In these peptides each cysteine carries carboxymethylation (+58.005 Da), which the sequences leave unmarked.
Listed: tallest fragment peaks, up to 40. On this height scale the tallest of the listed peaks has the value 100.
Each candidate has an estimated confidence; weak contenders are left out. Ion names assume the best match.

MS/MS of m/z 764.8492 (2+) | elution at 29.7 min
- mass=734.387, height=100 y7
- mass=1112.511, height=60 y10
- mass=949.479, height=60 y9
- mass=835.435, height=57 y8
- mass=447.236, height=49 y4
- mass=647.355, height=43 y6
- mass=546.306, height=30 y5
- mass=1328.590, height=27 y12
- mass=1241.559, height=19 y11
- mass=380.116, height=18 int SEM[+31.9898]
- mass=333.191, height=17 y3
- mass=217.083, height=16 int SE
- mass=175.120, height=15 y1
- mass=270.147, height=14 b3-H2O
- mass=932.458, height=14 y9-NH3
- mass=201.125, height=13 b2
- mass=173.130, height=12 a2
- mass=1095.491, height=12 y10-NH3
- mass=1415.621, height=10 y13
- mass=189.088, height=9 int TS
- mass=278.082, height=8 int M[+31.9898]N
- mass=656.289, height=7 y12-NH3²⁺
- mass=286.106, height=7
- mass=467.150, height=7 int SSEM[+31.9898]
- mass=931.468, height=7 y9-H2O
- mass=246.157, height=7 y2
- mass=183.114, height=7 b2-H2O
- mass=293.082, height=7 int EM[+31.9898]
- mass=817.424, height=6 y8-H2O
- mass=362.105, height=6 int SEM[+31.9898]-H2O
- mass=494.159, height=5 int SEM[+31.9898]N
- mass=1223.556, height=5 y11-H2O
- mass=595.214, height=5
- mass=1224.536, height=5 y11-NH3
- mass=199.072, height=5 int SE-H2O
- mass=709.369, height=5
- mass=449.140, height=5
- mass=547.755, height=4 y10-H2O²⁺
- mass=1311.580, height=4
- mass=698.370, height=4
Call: LSSEM[+31.9898]NTSTVNSAR
Match confidence: 90%
Mods: dioxidation on M5 | Precursor error: +0.2 ppm | Matched intensity: 96% | Backbone bonds with an ion: 13 of 13 | Taxon: Sus scrofa | Neutral mass: 1527.684 Da

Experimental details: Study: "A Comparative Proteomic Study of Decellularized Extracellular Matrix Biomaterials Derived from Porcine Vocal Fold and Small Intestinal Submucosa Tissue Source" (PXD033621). Species of origin: Sus scrofa. Experimental condition: material: small intestinal submucosa; treatment: decellularized (commercial). Digestion protease: trypsin. These spectra were measured on Orbitrap Fusion.